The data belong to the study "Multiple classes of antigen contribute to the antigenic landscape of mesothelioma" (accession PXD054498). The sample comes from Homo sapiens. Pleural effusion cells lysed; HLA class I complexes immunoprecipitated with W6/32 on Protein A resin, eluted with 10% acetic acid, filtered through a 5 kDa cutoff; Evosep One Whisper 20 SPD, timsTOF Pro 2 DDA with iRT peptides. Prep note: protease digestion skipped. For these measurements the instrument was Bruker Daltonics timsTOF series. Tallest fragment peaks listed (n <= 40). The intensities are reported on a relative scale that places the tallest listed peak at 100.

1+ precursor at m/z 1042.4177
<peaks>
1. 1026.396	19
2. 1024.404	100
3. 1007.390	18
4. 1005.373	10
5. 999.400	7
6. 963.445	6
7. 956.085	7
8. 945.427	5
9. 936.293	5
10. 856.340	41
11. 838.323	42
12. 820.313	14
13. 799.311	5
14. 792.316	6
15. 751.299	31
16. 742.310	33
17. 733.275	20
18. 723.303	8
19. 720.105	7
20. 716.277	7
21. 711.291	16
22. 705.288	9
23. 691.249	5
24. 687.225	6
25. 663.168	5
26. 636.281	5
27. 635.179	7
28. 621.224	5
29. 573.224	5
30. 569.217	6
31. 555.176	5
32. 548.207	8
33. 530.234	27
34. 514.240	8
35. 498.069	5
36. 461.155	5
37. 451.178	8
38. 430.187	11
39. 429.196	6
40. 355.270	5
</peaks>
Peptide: EGNPDTHSW, 99%
Formula: C44H59N13O17; Matched intensity: 59%; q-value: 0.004; Source protein: Ubiquitin-associated protein 2-like (UBAP2L, Q14157); Organism: Homo sapiens; Neutral mass: 1041.410 Da; Residues the ladder does not order: E1-G2, P4-D5
Labelled peaks:
<peaks>
1. 1026.396	19 = unassigned
2. 1024.404	100 = p-H2O
3. 1007.390	18 = unassigned
4. 1005.373	10 = unassigned
5. 999.400	7 = unassigned
6. 963.445	6 = unassigned
7. 956.085	7 = unassigned
8. 945.427	5 = unassigned
9. 936.293	5 = unassigned
10. 856.340	41 = y7
11. 838.323	42 = b8
12. 820.313	14 = b8-H2O
13. 799.311	5 = unassigned
14. 792.316	6 = unassigned
15. 751.299	31 = b7
16. 742.310	33 = y6
17. 733.275	20 = b7-H2O
18. 723.303	8 = a7
19. 720.105	7 = unassigned
20. 716.277	7 = unassigned
21. 711.291	16 = unassigned
22. 705.288	9 = unassigned
23. 691.249	5 = unassigned
24. 687.225	6 = unassigned
25. 663.168	5 = unassigned
26. 636.281	5 = unassigned
27. 635.179	7 = unassigned
28. 621.224	5 = unassigned
29. 573.224	5 = unassigned
30. 569.217	6 = unassigned
31. 555.176	5 = unassigned
32. 548.207	8 = unassigned
33. 530.234	27 = y4
34. 514.240	8 = unassigned
35. 498.069	5 = unassigned
36. 461.155	5 = unassigned
37. 451.178	8 = unassigned
38. 430.187	11 = unassigned
39. 429.196	6 = y3
40. 355.270	5 = unassigned
</peaks>